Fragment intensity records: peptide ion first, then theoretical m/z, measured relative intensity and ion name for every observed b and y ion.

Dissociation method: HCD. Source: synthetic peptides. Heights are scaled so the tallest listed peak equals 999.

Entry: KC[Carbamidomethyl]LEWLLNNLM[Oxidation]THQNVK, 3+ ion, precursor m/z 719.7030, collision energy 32
147.113 <679> (y1)
246.181 <207> (y2)
289.133 <358> (b2)
313.174 <113> (y5++)
359.173 <57> (b5++)
360.224 <302> (y3)
363.698 <94> (y6++)
402.217 <189> (b3)
415.715 <94> (b6++)
437.216 <132> (y7++)
472.257 <57> (b7++)
488.283 <396> (y4)
493.758 <151> (y8++)
529.279 <38> (b8++)
531.260 <340> (b4)
550.779 <151> (y9++)
586.300 <245> (b9++)
607.801 <189> (y10++)
625.342 <490> (y5)
642.842 <113> (b10++)
664.343 <207> (y11++)
717.339 <735> (b5)
720.885 <94> (y12++)
726.389 <735> (y6)
813.925 <132> (y13++)
830.423 <999> (b6)
835.413 <57> (b13++)
873.425 <604> (y7)
878.446 <57> (y14++)
899.442 <38> (b14++)
934.988 <132> (y15++)
943.507 <490> (b7)
956.464 <113> (b15++)
986.509 <264> (y8)
1005.998 <38> (b16++)
1015.003 <113> (y16++)
1057.550 <207> (b8)
1100.552 <207> (y9)
1171.593 <226> (b9)
1214.595 <283> (y10)
1284.677 <38> (b10)
1327.679 <151> (y11)
1440.763 <38> (y12)

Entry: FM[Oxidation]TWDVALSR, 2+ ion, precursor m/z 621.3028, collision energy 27
175.119 <30> (y1)
262.151 <90> (y2)
295.111 <420> (b2)
375.235 <80> (y3)
396.159 <130> (b3)
446.272 <180> (y4)
545.341 <160> (y5)
547.769 <70> (y9++)
582.238 <10> (b4)
660.367 <320> (y6)
697.265 <30> (b5)
846.447 <340> (y7)
947.495 <999> (y8)
1094.530 <20> (y9)

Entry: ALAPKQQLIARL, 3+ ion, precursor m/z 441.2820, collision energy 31
132.102 <220> (y1)
185.128 <679> (b2)
256.166 <90> (b3)
288.203 <50> (y2)
353.218 <20> (b4)
359.240 <250> (y3)
472.324 <360> (y4)
485.314 <350> (y8++)
533.840 <999> (y9++)
569.359 <789> (y10++)
585.408 <190> (y5)
609.372 <20> (b6)
625.901 <40> (y11++)
713.467 <230> (y6)
737.430 <40> (b7)
841.525 <460> (y7)
969.620 <110> (y8)
1066.673 <20> (y9)

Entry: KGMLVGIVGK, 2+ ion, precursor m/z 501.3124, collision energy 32
147.113 <292> (y1)
186.124 <317> (b2)
204.134 <999> (y2)
303.203 <512> (y3)
317.164 <97> (b3)
416.287 <49> (y4)
430.248 <171> (b4)
473.308 <439> (y5)
529.317 <195> (b5)
572.377 <341> (y6)
586.338 <244> (b6)
685.461 <244> (y7)
699.422 <487> (b7)
798.491 <244> (b8)
816.501 <219> (y8)
855.512 <97> (b9)
873.523 <804> (y9)

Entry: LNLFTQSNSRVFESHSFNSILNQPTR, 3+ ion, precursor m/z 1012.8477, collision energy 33
175.119 <320> (y1)
228.134 <999> (b2)
341.218 <230> (b3)
373.219 <150> (y3)
501.278 <60> (y4)
615.321 <100> (y5)
717.393 <50> (b6)
728.405 <230> (y6)
841.489 <120> (y7)
928.521 <170> (y8)
1042.564 <210> (y9)
1117.059 <50> (y19++)
1160.575 <140> (y20++)
1161.601 <110> (b10)
1189.632 <280> (y10)
1224.604 <80> (y21++)
1275.128 <300> (y22++)
1276.664 <450> (y11)
1348.662 <240> (y23++)
1405.204 <150> (y24++)
1536.781 <70> (b13)
1623.812 <80> (b14)

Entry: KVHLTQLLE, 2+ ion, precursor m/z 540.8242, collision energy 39
148.060 <999> (y1)
228.171 <30> (b2)
261.145 <380> (y2)
290.184 <40> (b5++)
354.214 <270> (b6++)
365.230 <140> (b3)
374.229 <30> (y3)
410.756 <120> (b7++)
478.314 <160> (b4)
579.361 <80> (b5)
707.420 <410> (b6)
820.504 <320> (b7)

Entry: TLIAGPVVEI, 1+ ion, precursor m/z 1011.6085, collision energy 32
215.139 <999> (b2)
261.145 <58> (y2)
328.223 <739> (b3)
360.213 <608> (y3)
399.260 <232> (b4)
456.282 <232> (b5)
556.334 <999> (y5)
613.356 <319> (y6)
652.403 <405> (b7)
684.393 <101> (y7)
751.471 <145> (b8)

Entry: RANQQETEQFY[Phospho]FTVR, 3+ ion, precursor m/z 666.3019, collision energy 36
175.119 <579> (y1)
228.146 <110> (b2)
235.627 <170> (b4++)
274.187 <150> (y2)
299.656 <120> (b5++)
342.188 <270> (b3)
364.178 <80> (b6++)
375.235 <310> (y3)
414.702 <80> (b7++)
456.704 <160> (y6++)
470.247 <440> (b4)
522.303 <549> (y4)
598.306 <470> (b5)
727.348 <839> (b6)
765.333 <899> (y5)
828.396 <280> (b7)
912.402 <999> (y6)
957.438 <490> (b8)
1040.460 <40> (y7)
1085.497 <190> (b9)
1169.503 <90> (y8)
1270.550 <100> (y9)

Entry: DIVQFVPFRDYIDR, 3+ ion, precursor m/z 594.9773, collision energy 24
175.119 <40> (y1)
229.118 <430> (b2)
328.187 <110> (b3)
456.245 <30> (b4)
541.275 <300> (y8++)
566.293 <20> (y4)
590.809 <210> (y9++)
603.314 <30> (b5)
664.343 <869> (y10++)
728.373 <999> (y11++)
777.907 <889> (y12++)

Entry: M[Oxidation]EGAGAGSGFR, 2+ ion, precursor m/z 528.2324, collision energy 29
175.119 <40> (y1)
277.085 <509> (b2)
322.187 <20> (y2)
334.107 <310> (b3)
379.209 <70> (y3)
405.144 <180> (b4)
462.165 <40> (b5)
466.241 <70> (y4)
523.262 <490> (y5)
533.202 <40> (b6)
594.299 <210> (y6)
651.321 <829> (y7)
722.358 <290> (y8)
779.379 <999> (y9)
908.422 <130> (y10)

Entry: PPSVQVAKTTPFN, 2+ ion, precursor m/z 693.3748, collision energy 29
133.061 <200> (y1)
280.129 <160> (y2)
282.145 <100> (b3)
377.182 <999> (y3)
381.213 <170> (b4)
478.230 <140> (y4)
505.287 <90> (b10++)
509.272 <190> (b5)
608.340 <120> (b6)
627.348 <220> (b12++)
644.848 <569> (y12++)
679.377 <190> (b7)
707.372 <100> (y6)
778.409 <150> (y7)
807.472 <230> (b8)
877.478 <130> (y8)
908.520 <130> (b9)
1009.568 <509> (b10)
1191.637 <140> (y11)

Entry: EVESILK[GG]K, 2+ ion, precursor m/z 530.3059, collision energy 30
147.113 <569> (y1)
229.118 <310> (b2)
358.161 <140> (b3)
389.251 <480> (y2)
502.335 <779> (y3)
615.419 <230> (y4)
702.451 <969> (y5)
831.493 <999> (y6)

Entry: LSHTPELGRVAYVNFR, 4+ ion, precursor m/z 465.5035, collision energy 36
175.119 <460> (y1)
201.123 <110> (b2)
322.187 <370> (y2)
333.166 <20> (b6++)
338.182 <290> (b3)
436.230 <859> (y3)
439.230 <300> (b4)
496.270 <40> (b9++)
512.788 <40> (y8++)
535.299 <330> (y4)
541.299 <719> (y9++)
545.804 <80> (b10++)
581.322 <210> (b11++)
597.841 <809> (y10++)
662.362 <240> (y11++)
662.854 <220> (b12++)
665.325 <90> (b6)
698.362 <160> (y5)
710.888 <999> (y12++)
712.388 <80> (b13++)
761.412 <370> (y13++)
769.399 <200> (y6)
868.468 <210> (y7)
1161.637 <30> (b11)

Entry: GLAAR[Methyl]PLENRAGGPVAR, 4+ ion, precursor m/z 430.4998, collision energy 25
171.113 <30> (b2)
449.254 <40> (y9++)
493.283 <110> (y14+++)
516.962 <999> (y15+++)
618.844 <30> (y12++)